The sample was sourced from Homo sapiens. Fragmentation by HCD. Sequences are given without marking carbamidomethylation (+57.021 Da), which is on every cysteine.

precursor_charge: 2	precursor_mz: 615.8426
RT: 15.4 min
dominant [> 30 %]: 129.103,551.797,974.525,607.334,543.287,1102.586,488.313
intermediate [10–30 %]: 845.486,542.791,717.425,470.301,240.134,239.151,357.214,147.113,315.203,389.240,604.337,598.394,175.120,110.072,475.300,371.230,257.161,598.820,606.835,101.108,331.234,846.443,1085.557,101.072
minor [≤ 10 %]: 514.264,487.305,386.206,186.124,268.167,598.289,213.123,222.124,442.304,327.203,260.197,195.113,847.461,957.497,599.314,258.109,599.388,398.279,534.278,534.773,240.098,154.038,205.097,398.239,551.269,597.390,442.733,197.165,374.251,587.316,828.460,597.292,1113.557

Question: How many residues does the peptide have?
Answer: 10 residues.

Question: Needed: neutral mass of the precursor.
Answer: Taking the proton mass 1.00728 off the m/z and then multiplying by 2 gives 1229.671 Da.

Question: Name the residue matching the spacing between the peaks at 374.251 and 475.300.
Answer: The gap amounts to 101.049; the matching residue is threonine (T) at residue mass 101.048.

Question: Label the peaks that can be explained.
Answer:
147.113,y1
374.251,y3
475.300,y4
604.337,y5
717.425,y6
845.486,y7
974.525,y8
1102.586,y9
551.797,y9^2+
257.161,b2
386.206,b3
514.264,b4
542.791,b9^2+
129.103,y1-H2O
587.316,y5-NH3
828.460,y7-NH3
957.497,y8-NH3
1085.557,y9-NH3
543.287,y9-NH3^2+
239.151,b2-H2O
240.134,b2-NH3
534.278,b9-NH3^2+
101.108,a1
606.835,precursor-H2O^2+
607.334,precursor-NH3^2+
240.098,internal QE-H2O
258.109,internal QE
101.072,immonium Q

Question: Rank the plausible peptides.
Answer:
1. KQEQLETARK	99%

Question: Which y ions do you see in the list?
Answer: y1, y3, y4, y5, y6, y7, y8 and y9.

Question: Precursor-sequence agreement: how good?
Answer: Error -1.7 ppm vs. calculated m/z 615.8437.

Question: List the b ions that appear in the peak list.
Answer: b2, b3, b4 and b9.